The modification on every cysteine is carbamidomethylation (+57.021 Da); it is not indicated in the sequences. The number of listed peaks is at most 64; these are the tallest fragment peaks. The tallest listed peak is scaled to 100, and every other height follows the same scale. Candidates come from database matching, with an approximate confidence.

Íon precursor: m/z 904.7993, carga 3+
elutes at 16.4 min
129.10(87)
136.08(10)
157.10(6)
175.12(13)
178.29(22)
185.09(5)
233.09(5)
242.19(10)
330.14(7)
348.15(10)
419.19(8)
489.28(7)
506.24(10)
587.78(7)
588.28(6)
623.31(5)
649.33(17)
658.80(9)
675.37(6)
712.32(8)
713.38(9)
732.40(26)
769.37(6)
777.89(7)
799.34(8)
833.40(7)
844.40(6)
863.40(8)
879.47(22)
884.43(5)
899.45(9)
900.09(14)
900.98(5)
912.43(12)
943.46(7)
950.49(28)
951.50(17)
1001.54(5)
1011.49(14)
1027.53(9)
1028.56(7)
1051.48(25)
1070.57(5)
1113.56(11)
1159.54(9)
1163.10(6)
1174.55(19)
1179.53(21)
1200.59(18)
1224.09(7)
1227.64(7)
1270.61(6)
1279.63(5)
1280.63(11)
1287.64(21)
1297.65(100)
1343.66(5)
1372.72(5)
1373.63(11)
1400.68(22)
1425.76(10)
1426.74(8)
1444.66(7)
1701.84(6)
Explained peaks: y1 +R 175.12, y4 +GKE 489.28, y6 +SV 675.37, y7 +G 732.40, y8 +F 879.47, y10 +YA 1113.56, y11 +S 1200.59, y12 +P 1297.65, y12++ 649.33, y13 +K 1425.76, y13++ 713.38, y16++ +VYL 900.98, b6 712.32, b7 +S 799.34, b8 +I 912.43, b9 +V 1011.49, b9++ 506.24, b10 +Y 1174.55, b10++ 587.78, b11 +L 1287.64, y12-H2O 1279.63, y12-NH3 1280.63, b11-NH3 1270.61, a2 233.09, a8 884.43, internal VG-CO 129.10, internal VG 157.10, internal PS 185.09, internal LK 242.19, internal PSY-H2O 330.14, internal PSY 348.15, internal PSYA 419.19, immonium Y 136.08
Likeliest peptide: MEKGEHSIVYLKPSYAFGSVGKER
Chance of being right: 99%
Matched intensity: 62%
Bond coverage: 14 of 23
Species: Mus musculus
Measured neutral mass: 2711.376 Da

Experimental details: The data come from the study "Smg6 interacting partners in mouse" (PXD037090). In terms of species, the sample is from Mus musculus. The sample: material: chromatoid body from testis; genotype: Smg6 germ-cell conditional knockout (Ngn3-Cre); extract: DDX4 immunoprecipitation (chromatoid body isolation). Protein cleavage by trypsin. Fragmentation: HCD; instrument: LTQ Orbitrap Elite.